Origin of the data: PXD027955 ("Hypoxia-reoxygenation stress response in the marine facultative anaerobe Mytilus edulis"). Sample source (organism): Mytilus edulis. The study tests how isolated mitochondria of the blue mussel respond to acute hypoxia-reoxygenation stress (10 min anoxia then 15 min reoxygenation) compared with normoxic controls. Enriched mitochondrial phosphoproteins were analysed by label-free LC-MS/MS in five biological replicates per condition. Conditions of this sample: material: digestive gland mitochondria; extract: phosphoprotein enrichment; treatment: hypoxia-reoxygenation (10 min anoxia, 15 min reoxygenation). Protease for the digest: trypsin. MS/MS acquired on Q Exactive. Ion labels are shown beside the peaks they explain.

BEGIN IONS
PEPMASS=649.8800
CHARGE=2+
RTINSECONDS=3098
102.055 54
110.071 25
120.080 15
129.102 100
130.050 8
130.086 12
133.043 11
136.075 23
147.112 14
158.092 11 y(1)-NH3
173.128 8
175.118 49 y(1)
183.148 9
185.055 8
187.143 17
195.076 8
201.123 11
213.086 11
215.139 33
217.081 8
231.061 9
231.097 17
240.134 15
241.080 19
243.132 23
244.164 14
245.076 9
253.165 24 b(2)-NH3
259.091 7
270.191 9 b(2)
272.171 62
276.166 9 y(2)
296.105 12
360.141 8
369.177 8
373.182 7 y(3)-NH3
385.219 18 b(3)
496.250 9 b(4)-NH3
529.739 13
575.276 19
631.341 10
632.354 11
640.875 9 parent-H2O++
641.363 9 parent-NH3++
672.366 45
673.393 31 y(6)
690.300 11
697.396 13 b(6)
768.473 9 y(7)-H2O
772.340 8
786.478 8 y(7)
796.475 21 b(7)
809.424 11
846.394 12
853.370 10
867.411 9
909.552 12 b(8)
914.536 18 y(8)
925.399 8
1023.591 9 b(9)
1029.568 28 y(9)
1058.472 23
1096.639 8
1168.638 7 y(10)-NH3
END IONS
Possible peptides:
1) IRDQIAVLNTR: very strong, 99%
Chemical formula: C55H99N19O17
Calculated mass: 1297.7466 Da
Precursor error: -0.9 ppm
Bonds covered: 9 of 10
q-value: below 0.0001
Neutral mass: 1297.745 Da
Order not shown by the fragments: I1-R2